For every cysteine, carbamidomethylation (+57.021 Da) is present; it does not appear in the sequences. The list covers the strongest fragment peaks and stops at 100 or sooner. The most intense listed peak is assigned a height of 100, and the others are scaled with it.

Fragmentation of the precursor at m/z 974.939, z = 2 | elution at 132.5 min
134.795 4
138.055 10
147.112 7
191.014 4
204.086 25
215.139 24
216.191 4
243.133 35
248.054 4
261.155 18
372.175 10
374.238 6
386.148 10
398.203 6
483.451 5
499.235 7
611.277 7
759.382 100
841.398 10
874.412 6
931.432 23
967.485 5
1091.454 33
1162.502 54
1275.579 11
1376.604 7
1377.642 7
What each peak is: 147.112 [y1]; 215.139 [a2]; 243.133 [b2]; 261.155 [y2]; 372.175 [b3]; 374.238 [y3]; 386.148 [internal-PCQ]; 499.235 [internal-PCQL]; 759.382 [y6]; 841.398 [b8-NH3]; 874.412 [y7]; 931.432 [y8]; 1091.454 [y9]; 1162.502 [y10]; 1275.579 [y11]
Possible peptides:
#1 LEESNTLACGDPCQLNK	firm, 99%
Mods: only the fixed ones
Calculated monoisotopic mass: 1947.8666 Da
Bond coverage: 11 of 16
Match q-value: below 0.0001
Neutral mass: 1947.863 Da
Residues whose order the peaks leave open: L1-E2, S4-T6, P12-Q14

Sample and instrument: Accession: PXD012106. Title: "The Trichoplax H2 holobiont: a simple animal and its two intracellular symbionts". The specimen is from Trichoplax sp. H2. Enzyme: trypsin. For these measurements the instrument was Q Exactive and fragmentation was done by HCD.